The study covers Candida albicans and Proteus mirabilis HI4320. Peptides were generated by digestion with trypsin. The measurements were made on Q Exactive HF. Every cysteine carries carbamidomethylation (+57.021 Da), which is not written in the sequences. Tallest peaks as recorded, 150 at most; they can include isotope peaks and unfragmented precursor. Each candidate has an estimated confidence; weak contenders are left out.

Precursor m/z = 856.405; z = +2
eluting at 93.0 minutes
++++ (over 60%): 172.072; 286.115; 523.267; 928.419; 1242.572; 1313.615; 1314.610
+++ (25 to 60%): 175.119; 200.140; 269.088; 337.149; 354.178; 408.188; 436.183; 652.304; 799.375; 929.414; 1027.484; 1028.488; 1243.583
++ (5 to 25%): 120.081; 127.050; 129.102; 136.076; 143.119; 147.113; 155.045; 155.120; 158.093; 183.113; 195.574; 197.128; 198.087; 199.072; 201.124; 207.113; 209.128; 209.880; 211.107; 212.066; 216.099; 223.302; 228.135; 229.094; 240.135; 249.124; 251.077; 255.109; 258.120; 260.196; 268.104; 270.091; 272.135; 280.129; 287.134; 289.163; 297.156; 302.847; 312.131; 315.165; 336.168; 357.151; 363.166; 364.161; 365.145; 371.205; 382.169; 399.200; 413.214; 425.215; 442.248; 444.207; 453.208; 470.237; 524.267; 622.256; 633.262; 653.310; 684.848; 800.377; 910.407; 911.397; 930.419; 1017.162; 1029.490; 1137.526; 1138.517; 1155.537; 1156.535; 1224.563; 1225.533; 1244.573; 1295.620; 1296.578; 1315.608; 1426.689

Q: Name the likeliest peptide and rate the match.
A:
- GNNLASQVEFESFNR | 0.99

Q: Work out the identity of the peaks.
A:
120.081: imm F
155.045: b(2)-NH3
158.093: y(1)-NH3
172.072: b(2)
175.119: y(1)
198.087: SQ-H2O internal
200.140: NL-CO internal
216.099: SQ internal
228.135: NL internal
229.094: NN internal
258.120: a(3)
268.104: b(3)-H2O
269.088: b(3)-NH3
270.091: b(3)-NH3 isotope
272.135: y(2)-NH3
286.115: b(3)
287.134: ASQ internal
289.163: y(2)
297.156: SQV-H2O internal
315.165: SQV internal
371.205: a(4)
382.169: b(4)-NH3
399.200: b(4)
413.214: NNLA internal
444.207: SQVE internal
453.208: b(5)-NH3
470.237: b(5)
523.267: y(4)
524.267: y(4) isotope
652.304: y(5)
653.310: y(5) isotope
799.375: y(6)
800.377: y(6) isotope
910.407: y(7)-H2O
911.397: y(7)-NH3
928.419: y(7)
1027.484: y(8)
1028.488: y(8) isotope
1029.490: y(8) 2nd isotope
1137.526: y(9)-H2O
1138.517: y(9)-NH3
1155.537: y(9)
1156.535: y(9) isotope
1224.563: y(10)-H2O
1242.572: y(10)
1243.583: y(10) isotope
1295.620: y(11)-H2O
1296.578: y(11)-NH3
1313.615: y(11)
1314.610: y(11) isotope
1315.608: y(11) 2nd isotope
1426.689: y(12)